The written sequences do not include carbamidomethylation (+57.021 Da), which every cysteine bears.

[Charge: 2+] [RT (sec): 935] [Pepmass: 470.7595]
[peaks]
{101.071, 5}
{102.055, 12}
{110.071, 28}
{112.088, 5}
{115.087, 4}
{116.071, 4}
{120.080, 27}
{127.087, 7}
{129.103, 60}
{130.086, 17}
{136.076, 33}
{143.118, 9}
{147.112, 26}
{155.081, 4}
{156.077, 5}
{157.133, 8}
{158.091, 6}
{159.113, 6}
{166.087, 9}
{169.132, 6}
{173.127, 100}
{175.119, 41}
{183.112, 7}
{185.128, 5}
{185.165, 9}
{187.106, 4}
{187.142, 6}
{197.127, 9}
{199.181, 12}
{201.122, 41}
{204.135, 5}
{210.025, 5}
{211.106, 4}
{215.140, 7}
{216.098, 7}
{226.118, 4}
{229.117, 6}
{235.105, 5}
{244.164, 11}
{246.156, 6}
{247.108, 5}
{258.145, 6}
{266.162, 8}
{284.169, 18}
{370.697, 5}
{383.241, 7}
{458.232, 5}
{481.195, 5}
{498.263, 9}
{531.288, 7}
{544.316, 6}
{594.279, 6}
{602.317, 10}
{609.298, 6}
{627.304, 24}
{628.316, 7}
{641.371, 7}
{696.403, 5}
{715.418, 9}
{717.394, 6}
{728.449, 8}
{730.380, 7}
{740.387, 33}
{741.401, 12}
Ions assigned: 147.112 is y1 +K, 284.169 is y2 +H, 383.241 is y3 +V, 498.263 is y4 +D, 627.304 is y5 +E, 740.387 is y6 +I, 370.697 is y6^2+, 201.122 is b2 +SL, 129.103 is y1-H2O, 130.086 is y1-NH3, 609.298 is y5-H2O, 183.112 is b2-H2O, 173.127 is a2, 102.055 is immonium E, 110.071 is immonium H
Peptide candidates:
1. SLIEDVHK (secure, 99%)
PTMs: none
Chemical formula: C41H69N11O14
Theoretical neutral mass: 939.5025 Da
Precursor mass error: +2.0 ppm
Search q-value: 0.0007

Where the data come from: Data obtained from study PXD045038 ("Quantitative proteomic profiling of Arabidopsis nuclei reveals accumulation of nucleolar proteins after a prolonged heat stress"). Sampled organism(s): Arabidopsis thaliana. Conditions of this sample: strain: Col-0; material: seedling nuclei; time: 15-day-old seedlings; medium: MS medium with 1% sucrose; extract: nuclear protein extract. Digested with trypsin. The instrument in this experiment was Q Exactive Plus.